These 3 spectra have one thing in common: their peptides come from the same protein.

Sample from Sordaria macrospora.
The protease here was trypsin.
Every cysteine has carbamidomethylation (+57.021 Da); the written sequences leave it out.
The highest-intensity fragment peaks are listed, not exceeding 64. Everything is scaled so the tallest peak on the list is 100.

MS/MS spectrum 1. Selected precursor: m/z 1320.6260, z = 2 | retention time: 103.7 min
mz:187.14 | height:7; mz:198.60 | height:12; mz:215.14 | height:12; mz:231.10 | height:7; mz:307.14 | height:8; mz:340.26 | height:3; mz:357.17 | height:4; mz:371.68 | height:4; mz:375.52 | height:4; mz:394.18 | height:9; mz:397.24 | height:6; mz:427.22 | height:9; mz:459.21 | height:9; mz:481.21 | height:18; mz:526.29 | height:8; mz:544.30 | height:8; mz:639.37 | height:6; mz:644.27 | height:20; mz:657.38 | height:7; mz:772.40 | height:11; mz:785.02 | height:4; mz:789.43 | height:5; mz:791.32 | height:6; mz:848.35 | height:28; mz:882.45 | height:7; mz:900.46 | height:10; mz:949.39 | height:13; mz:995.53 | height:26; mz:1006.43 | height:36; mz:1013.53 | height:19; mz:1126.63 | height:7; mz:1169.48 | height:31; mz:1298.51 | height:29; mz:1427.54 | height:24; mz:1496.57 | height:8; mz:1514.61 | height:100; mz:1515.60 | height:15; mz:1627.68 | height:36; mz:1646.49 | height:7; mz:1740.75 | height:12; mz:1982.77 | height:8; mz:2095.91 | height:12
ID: TLVTELDQLISEEYGTGFYSSCK (0.99)
What each peak is: 187.14 -> a2; 215.14 -> b2; 231.10 -> internal-TE; 307.14 -> y2; 357.17 -> internal-LDQ; 394.18 -> y3; 397.24 -> b4-H2O; 459.21 -> internal-TELD; 481.21 -> y4; 526.29 -> b5-H2O; 544.30 -> b5; 639.37 -> b6-H2O; 644.27 -> y5; 657.38 -> b6; 772.40 -> b7; 848.35 -> y7; 882.45 -> b8-H2O; 900.46 -> b8; 949.39 -> y8; 995.53 -> b9-H2O; 1006.43 -> y9; 1013.53 -> b9; 1126.63 -> b10; 1169.48 -> y10; 1298.51 -> y11; 1496.57 -> y13-H2O; 1514.61 -> y13; 1627.68 -> y14; 1740.75 -> y15

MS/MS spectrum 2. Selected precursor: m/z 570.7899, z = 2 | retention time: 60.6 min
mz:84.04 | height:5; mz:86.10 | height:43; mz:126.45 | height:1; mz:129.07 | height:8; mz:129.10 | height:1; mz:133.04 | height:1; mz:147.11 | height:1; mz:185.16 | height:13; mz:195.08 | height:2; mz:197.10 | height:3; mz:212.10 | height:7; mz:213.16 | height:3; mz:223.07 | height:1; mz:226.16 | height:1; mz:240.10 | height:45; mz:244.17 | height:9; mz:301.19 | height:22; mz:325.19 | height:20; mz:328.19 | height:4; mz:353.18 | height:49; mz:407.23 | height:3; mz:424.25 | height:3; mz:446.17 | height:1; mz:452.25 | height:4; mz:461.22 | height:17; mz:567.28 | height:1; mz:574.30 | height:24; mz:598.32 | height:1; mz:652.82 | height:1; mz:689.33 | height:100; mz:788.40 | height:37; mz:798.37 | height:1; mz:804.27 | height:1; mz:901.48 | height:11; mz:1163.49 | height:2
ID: [Gln->pyro-Glu]-QQLVDLCGPK (0.99)
What each peak is: 84.04 -> a1; 86.10 -> imm L/I; 129.10 -> y1-H2O; 133.04 -> imm C(cam); 147.11 -> y1; 185.16 -> internal-LV-CO; 212.10 -> a2; 213.16 -> internal-LV; 223.07 -> b2-NH3; 226.16 -> y2-H2O; 240.10 -> b2; 244.17 -> y2; 301.19 -> y3; 325.19 -> a3; 328.19 -> internal-LVD; 353.18 -> b3; 424.25 -> a4; 446.17 -> internal-DLCG; 452.25 -> b4; 461.22 -> y4; 567.28 -> b5; 574.30 -> y5; 689.33 -> y6; 788.40 -> y7; 901.48 -> y8

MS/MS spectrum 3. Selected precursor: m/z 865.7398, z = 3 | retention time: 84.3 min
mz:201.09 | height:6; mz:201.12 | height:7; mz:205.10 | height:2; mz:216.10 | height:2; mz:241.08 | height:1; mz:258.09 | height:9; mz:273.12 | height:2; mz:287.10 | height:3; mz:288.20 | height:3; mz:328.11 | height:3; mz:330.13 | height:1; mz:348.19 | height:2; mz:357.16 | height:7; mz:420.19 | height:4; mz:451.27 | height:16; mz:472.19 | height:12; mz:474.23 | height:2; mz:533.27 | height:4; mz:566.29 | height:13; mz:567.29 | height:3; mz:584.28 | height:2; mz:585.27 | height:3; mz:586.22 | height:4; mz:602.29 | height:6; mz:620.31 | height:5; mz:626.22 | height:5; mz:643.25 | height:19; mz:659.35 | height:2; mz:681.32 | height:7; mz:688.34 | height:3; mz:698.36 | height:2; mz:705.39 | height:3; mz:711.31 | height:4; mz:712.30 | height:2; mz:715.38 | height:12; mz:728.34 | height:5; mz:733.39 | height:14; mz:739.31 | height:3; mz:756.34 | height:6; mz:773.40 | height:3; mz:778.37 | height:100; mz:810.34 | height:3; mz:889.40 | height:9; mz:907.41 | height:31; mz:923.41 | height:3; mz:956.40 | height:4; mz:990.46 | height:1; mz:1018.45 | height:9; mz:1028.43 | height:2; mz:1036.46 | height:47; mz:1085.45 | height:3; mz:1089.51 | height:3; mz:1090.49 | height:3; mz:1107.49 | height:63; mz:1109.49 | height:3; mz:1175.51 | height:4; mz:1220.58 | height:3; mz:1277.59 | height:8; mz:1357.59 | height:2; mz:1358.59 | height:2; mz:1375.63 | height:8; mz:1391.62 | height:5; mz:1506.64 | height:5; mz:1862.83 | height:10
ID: SLFGSQLPCVDNGLAEEPDDYLR (0.99)
What each peak is: 201.09 -> internal-AE; 201.12 -> b2; 205.10 -> internal-FG; 216.10 -> internal-SQ; 258.09 -> internal-PC; 273.12 -> internal-GSQ; 287.10 -> internal-DNG; 288.20 -> y2; 328.11 -> internal-PDD; 330.13 -> internal-AEE; 348.19 -> b3; 357.16 -> internal-PCV; 420.19 -> internal-FGSQ; 451.27 -> y3; 472.19 -> internal-PCVD; 474.23 -> b5-H2O; 566.29 -> y4; 602.29 -> b6-H2O; 620.31 -> b6; 643.25 -> internal-PCVDNG; 681.32 -> y5; 705.39 -> a7; 715.38 -> b7-H2O; 733.39 -> b7; 778.37 -> y6; 889.40 -> y7-H2O; 907.41 -> y7; 923.41 -> y16-NH3++; 990.46 -> b9; 1018.45 -> y8-H2O; 1036.46 -> y8; 1107.49 -> y9; 1220.58 -> y10; 1277.59 -> y11; 1358.59 -> b13-NH3; 1375.63 -> b13; 1862.83 -> y16

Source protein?
SSD domain-containing protein (SMACR_00676, A0A8S8ZV52).

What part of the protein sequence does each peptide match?
SLFGSQLPCVDNGLAEEPDDYLR (46-68), QQLVDLCGPK (69-78), TLVTELDQLISEEYGTGFYSSCK (144-166).

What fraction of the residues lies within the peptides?
4% of the sequence (56 out of 1280 residues).